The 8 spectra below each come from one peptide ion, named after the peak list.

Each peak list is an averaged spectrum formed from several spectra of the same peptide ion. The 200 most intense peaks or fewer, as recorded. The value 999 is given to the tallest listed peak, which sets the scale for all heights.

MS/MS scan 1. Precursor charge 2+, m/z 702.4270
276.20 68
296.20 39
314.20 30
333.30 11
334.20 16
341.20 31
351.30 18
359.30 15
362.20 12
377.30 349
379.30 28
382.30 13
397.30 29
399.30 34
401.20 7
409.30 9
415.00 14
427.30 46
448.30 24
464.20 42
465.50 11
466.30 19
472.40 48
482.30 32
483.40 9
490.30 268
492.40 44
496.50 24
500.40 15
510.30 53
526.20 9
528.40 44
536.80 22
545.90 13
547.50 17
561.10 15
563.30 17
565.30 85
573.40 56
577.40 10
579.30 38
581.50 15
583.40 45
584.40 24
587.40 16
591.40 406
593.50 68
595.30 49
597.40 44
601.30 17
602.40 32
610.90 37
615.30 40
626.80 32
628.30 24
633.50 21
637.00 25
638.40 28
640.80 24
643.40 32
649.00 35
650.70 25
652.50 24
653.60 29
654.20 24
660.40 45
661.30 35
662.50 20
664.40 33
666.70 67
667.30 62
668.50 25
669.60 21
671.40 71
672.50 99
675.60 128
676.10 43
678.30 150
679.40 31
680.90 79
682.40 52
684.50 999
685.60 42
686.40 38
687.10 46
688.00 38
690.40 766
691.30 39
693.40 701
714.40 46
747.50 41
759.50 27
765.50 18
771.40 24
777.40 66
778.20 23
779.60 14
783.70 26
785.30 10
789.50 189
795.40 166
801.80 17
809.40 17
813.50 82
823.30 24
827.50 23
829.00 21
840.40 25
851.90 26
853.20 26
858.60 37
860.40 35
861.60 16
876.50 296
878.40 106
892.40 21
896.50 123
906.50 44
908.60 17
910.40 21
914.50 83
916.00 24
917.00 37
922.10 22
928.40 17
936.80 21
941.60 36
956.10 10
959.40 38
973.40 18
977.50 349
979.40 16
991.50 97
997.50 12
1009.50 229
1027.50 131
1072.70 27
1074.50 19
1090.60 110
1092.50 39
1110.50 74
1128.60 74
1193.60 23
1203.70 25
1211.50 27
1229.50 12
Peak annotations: 276.20 (y2+) | 377.30 (y3+) | 490.30 (y4+) | 591.40 (y5+) | 690.40 (y6+) | 789.50 (y7+) | 876.50 (y8+) | 977.50 (y9+) | 1090.60 (y10+) | 1203.70 (y11+) | 314.20 (b3+) | 427.30 (b4+) | 528.40 (b5+) | 615.30 (b6+) | 714.40 (b7+) | 813.50 (b8+) | 914.50 (b9+) | 1027.50 (b10+) | 1128.60 (b11+) | 296.20 (b3-H2O+) | 510.30 (b5-H2O+) | 597.40 (b6-H2O+) | 795.40 (b8-H2O+) | 896.50 (b9-H2O+) | 1009.50 (b10-H2O+) | 399.30 (a4+) | 693.40 (precursor-H2O++) | 691.30 (y6+ isotope)
Putative IDs:
* LSILTSVVTLTTR [confident]
Modifications: none
Monoisotopic mass: 1402.8395 Da
Bond coverage: 10 of 12

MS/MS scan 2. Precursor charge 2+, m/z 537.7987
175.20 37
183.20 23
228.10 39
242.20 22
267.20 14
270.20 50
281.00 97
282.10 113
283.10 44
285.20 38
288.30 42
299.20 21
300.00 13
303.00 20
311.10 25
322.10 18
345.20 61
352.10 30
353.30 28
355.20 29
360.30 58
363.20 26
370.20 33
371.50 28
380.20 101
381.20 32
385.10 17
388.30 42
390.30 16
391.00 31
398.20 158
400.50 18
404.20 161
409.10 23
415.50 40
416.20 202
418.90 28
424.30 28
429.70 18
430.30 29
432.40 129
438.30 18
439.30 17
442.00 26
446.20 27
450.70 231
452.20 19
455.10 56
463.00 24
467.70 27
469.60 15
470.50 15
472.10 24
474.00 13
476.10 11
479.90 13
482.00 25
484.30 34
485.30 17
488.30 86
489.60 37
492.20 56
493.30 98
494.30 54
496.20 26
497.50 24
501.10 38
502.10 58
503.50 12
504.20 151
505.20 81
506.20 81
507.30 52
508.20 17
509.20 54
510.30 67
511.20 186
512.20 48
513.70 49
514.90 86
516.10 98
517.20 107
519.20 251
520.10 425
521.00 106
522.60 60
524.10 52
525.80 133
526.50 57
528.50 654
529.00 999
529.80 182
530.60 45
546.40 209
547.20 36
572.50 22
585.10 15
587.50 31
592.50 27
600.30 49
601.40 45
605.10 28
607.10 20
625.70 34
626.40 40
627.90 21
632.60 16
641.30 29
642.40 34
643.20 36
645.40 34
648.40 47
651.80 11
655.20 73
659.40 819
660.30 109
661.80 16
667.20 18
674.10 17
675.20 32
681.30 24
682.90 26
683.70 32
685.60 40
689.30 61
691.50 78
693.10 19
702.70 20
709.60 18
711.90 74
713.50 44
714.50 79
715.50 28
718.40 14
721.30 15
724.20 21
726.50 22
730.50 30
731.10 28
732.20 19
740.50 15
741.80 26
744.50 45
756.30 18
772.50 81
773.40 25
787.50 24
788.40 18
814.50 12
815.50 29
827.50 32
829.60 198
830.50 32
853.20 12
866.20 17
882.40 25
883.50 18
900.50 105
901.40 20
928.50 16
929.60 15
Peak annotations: 288.30 (y2+) | 345.20 (y3+) | 432.40 (y4+) | 546.40 (y5+) | 659.40 (y6+) | 772.50 (y7+) | 829.60 (y8+) | 450.70 (y9++) | 416.20 (b5+) | 730.50 (b8+) | 787.50 (b9+) | 228.10 (b3-H2O+) | 285.20 (b4-H2O+) | 398.20 (b5-H2O+) | 511.20 (b6-H2O+) | 900.50 (y9+ or b10+) | 529.00 (precursor-H2O++) | 512.20 (b6-H2O+ isotope) | 660.30 (y6+ isotope) | 773.40 (y7+ isotope) | 830.50 (y8+ isotope)
Putative IDs:
* SSAGLINSGLR [confident]
Modifications: none
Monoisotopic mass: 1073.5829 Da
Bond coverage: 8 of 10

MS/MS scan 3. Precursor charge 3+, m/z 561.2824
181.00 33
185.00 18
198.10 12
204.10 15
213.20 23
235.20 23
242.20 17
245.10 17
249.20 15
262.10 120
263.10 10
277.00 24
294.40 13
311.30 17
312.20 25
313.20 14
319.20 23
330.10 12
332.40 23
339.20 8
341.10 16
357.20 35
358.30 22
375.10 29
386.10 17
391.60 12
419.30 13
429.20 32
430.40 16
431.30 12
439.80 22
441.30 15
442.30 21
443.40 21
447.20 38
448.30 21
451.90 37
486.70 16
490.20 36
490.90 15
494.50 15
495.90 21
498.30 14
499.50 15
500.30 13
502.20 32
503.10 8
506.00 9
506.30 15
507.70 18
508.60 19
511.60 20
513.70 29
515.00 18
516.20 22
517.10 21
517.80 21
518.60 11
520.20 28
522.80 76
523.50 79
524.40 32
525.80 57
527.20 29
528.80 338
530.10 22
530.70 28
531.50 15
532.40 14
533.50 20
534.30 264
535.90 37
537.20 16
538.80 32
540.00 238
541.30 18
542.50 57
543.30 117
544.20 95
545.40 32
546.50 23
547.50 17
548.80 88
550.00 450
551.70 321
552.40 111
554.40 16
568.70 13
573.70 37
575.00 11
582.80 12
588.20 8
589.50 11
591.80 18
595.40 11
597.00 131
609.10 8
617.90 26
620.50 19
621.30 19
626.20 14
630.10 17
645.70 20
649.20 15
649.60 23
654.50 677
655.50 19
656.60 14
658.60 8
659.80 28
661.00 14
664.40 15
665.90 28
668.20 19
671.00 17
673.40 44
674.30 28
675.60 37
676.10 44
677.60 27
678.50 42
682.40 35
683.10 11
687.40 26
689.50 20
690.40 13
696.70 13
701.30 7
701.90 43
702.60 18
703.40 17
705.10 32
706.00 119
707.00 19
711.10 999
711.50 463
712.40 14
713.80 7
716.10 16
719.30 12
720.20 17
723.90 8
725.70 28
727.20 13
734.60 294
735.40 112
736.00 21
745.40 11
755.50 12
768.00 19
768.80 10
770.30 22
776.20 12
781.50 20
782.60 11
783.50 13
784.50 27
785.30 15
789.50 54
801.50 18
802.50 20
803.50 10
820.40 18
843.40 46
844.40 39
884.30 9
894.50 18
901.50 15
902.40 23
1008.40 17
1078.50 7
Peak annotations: 312.20 (y2+) | 682.40 (y5+) | 781.50 (y6+) | 540.00 (y9++) | 597.00 (y10++) | 654.50 (y11++) | 711.10 (y12++) | 784.50 (y13++) | 262.10 (b2+) | 375.10 (b3+) | 490.20 (b4+) | 357.20 (b3-H2O+) | 782.60 (y6+ isotope)
Putative IDs:
* NM[Oxidation]IDNPSLVQLEHR [confident]
Modifications: oxidation on M2
Monoisotopic mass: 1680.8254 Da
Bond coverage: 8 of 13

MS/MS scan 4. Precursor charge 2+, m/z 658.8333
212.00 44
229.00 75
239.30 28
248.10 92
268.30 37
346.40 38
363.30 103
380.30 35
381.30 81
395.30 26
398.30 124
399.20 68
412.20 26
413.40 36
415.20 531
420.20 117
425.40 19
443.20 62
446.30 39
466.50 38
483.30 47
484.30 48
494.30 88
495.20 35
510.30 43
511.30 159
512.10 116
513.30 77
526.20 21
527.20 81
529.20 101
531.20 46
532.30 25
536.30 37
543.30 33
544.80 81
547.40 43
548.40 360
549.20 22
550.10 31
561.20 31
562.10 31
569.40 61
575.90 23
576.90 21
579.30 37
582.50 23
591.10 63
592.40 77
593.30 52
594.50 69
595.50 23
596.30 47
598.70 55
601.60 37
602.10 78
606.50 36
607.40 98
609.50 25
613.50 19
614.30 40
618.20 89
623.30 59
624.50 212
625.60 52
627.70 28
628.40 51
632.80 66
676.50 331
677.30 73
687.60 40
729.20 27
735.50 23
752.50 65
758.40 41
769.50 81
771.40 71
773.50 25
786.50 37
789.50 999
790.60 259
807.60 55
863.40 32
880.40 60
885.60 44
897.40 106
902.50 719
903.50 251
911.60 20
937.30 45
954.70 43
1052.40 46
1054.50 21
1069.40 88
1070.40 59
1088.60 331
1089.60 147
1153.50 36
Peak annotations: 248.10 (y2+) | 363.30 (y3+) | 420.20 (y4+) | 548.40 (y5+) | 676.50 (y6+) | 789.50 (y7+) | 902.50 (y8+) | 1088.60 (y9+) | 544.80 (y9++) | 229.00 (b2+) | 415.20 (b3+) | 769.50 (b6+) | 897.40 (b7+) | 1069.40 (b9+) | 771.40 (y7-H2O+) | 212.00 (b2-NH3+) | 398.30 (b3-NH3+) | 510.30 (b4-H2O+) | 511.30 (b4-NH3+) | 623.30 (b5-H2O+) | 880.40 (b7-NH3+) | 1153.50 (b10-NH3+) | 790.60 (y7+ isotope) | 903.50 (y8+ isotope) | 1070.40 (b9+ isotope) | 1089.60 (y9+ isotope)
Putative IDs:
* NNWILQQGDTK [confident]
Modifications: none
Monoisotopic mass: 1315.6521 Da
Bond coverage: 8 of 10

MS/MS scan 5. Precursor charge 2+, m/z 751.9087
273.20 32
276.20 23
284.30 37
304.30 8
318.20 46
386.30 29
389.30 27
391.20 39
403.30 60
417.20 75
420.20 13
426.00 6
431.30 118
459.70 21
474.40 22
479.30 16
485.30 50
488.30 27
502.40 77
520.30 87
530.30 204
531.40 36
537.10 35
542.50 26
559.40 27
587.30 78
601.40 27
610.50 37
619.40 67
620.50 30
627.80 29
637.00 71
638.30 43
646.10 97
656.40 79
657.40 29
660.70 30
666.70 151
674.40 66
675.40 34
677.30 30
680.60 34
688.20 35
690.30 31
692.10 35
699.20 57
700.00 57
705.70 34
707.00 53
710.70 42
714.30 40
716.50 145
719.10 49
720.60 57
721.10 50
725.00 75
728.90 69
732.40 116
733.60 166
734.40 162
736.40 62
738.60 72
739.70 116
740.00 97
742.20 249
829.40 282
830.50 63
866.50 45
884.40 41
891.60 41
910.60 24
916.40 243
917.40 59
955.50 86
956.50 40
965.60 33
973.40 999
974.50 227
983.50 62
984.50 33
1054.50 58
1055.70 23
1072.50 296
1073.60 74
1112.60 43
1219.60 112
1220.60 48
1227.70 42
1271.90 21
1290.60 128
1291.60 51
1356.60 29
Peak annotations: 276.20 (y2+) | 391.20 (y3+) | 520.30 (y4+) | 619.40 (y5+) | 732.40 (y6+) | 829.40 (y7+) | 916.40 (y8+) | 973.40 (y9+) | 1072.50 (y10+) | 1219.60 (y11+) | 1290.60 (y12+) | 646.10 (y12++) | 284.30 (b3+) | 431.30 (b4+) | 530.30 (b5+) | 587.30 (b6+) | 674.40 (b7+) | 884.40 (b9+) | 983.50 (b10+) | 1112.60 (b11+) | 1227.70 (b12+) | 1356.60 (b13+) | 714.30 (y6-H2O+) | 1054.50 (y10-H2O+) | 656.40 (b7-H2O+) | 866.50 (b9-H2O+) | 965.60 (b10-H2O+) | 403.30 (a4+) | 502.40 (a5+) | 559.40 (a6+) | 955.50 (y9-H2O+ or a10+) | 531.40 (b5+ isotope) | 620.50 (y5+ isotope) | 657.40 (b7-H2O+ isotope) | 675.40 (b7+ isotope) | 830.50 (y7+ isotope) | 917.40 (y8+ isotope) | 974.50 (y9+ isotope) | 984.50 (b10+ isotope) | 1055.70 (y10-H2O+ isotope) | 1073.60 (y10+ isotope) | 1220.60 (y11+ isotope) | 1291.60 (y12+ isotope)
Putative IDs:
* IVAFVGSPIVEDEK [confident]
Modifications: none
Monoisotopic mass: 1501.8028 Da
Bond coverage: 12 of 13

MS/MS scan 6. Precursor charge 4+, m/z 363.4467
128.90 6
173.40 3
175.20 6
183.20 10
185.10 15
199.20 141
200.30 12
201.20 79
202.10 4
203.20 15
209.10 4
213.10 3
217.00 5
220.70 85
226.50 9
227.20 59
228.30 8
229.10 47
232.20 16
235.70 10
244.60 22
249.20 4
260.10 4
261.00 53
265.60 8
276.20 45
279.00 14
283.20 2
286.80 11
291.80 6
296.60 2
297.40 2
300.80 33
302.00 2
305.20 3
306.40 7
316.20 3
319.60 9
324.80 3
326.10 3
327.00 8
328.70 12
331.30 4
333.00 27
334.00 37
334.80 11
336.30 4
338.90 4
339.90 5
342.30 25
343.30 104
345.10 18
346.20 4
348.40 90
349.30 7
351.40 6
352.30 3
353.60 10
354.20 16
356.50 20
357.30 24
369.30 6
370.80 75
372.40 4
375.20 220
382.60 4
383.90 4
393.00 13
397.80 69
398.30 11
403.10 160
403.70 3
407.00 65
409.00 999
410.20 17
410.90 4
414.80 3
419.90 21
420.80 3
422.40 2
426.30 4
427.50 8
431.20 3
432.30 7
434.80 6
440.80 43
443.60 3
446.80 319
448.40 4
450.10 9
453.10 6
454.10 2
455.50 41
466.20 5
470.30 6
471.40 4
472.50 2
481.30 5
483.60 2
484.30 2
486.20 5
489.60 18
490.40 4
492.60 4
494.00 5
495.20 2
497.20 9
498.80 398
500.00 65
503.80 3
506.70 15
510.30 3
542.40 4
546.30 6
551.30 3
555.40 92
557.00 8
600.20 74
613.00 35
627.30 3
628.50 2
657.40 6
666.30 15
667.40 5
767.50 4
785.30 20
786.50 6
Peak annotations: 220.70 (y4++) | 334.00 (y6++) | 397.80 (y7++) | 498.80 (y9++) | 555.40 (y10++) | 613.00 (y11++) | 409.00 (y11+++) | 446.80 (y12+++) | 227.20 (b2+) | 342.30 (b3+) | 785.30 (b7+) | 403.10 (y11-H2O+++) | 199.20 (a2+)
Putative IDs:
* LIDLSDKPEAHGR [confident]
Modifications: none
Monoisotopic mass: 1449.7576 Da
Bond coverage: 7 of 12

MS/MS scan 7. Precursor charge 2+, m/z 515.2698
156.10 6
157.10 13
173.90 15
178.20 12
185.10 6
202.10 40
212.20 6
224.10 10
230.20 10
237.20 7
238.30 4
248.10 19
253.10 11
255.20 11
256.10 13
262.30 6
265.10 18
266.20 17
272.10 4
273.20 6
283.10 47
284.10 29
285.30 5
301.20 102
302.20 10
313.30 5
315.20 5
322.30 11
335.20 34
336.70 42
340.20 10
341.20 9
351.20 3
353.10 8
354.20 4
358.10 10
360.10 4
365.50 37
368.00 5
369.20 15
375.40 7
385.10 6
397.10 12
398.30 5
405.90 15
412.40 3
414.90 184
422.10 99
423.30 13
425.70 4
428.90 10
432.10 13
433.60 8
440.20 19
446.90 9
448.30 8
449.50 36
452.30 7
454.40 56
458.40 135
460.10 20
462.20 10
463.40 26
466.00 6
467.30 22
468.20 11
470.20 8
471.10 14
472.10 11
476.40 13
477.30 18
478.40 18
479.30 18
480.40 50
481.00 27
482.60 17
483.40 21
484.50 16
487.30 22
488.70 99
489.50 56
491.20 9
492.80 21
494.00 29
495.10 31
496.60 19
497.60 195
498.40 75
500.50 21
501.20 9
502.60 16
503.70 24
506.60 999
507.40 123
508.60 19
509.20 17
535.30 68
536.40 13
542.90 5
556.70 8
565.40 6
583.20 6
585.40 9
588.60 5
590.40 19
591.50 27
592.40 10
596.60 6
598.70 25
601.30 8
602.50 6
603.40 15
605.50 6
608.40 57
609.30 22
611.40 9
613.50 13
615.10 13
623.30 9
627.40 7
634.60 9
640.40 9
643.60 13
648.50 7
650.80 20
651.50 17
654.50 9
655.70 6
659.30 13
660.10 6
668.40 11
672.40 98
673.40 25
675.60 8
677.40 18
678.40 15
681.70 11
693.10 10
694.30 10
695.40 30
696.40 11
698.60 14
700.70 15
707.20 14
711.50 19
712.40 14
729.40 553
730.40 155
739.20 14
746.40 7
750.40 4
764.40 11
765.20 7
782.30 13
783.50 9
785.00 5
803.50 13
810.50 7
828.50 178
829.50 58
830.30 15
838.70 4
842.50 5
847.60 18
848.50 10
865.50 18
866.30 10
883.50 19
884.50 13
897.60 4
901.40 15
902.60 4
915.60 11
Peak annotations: 335.20 (y3+) | 422.10 (y4+) | 535.30 (y5+) | 672.40 (y6+) | 336.70 (y6++) | 729.40 (y7+) | 828.50 (y8+) | 414.90 (y8++) | 458.40 (y9++) | 202.10 (b2+) | 301.20 (b3+) | 495.10 (b5+) | 608.40 (b6+) | 695.40 (b7+) | 283.10 (b3-H2O+) | 467.30 (a5+) | 506.60 (precursor-H2O++) | 423.30 (y4+ isotope) | 536.40 (y5+ isotope) | 609.30 (b6+ isotope) | 673.40 (y6+ isotope) | 696.40 (b7+ isotope) | 730.40 (y7+ isotope) | 829.50 (y8+ isotope)
Putative IDs:
* NSVGHLSSTK [confident]
Modifications: none
Monoisotopic mass: 1028.5251 Da
Bond coverage: 7 of 9

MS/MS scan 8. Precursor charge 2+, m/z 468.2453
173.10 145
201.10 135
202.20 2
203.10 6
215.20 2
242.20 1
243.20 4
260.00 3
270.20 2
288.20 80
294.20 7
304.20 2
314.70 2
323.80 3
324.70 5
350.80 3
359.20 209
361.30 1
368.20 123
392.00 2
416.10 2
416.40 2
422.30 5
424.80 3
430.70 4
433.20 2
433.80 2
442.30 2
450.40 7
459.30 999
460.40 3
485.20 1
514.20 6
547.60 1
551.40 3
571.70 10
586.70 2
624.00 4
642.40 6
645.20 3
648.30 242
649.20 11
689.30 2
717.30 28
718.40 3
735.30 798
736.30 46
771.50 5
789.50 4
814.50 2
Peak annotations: 648.30 (y5+) | 735.30 (y6+) | 368.20 (y6++) | 201.10 (b2+) | 288.20 (b3+) | 717.30 (y6-H2O+) | 359.20 (y6-H2O++) | 173.10 (a2+) | 459.30 (precursor-H2O++) | 649.20 (y5+ isotope) | 736.30 (y6+ isotope)
Putative IDs:
* SLSPEQFK [probable]
Modifications: none
Monoisotopic mass: 934.4760 Da
Bond coverage: 2 of 7

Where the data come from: The sample material stems from Schizosaccharomyces pombe. Fragmentation type: CID. The fragment scans are low resolution (about ±0.5 m/z).